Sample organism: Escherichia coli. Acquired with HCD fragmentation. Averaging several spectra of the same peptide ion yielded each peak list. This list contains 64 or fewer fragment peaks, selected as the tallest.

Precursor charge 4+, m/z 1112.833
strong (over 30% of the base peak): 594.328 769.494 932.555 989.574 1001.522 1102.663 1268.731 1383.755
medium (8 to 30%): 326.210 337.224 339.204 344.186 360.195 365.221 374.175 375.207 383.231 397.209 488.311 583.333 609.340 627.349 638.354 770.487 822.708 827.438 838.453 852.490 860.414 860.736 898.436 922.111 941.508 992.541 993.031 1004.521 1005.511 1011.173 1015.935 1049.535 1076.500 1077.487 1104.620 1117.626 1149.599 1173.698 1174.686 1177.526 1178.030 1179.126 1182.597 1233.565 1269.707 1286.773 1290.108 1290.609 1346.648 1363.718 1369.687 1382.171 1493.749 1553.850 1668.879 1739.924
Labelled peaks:
488.311: y4
769.494: y7 +PLA
932.555: y8 +Y
989.574: y9 +G
1102.663: y10 +L
1173.698: y11 +A
1286.773: y12 +L
1076.500: b20++
1177.526: b22++ +SN[Deamidated]
1290.609: b24++ +LL
397.209: int PLAD
770.487: y7 iso1
1174.686: y11 iso1
1178.030: b22++ iso1
Possible sequences:
#1 FSSSWGDGEIESHLMGAFNVSN[Deamidated]LLLALATLLALGYPLADLLK (45%)
#2 FSSSWGDGEIESHLMGAFN[Deamidated]VSNLLLALATLLALGYPLADLLK (15%)
#3 other (40%)
Too few site-determining ions to place the modification firmly.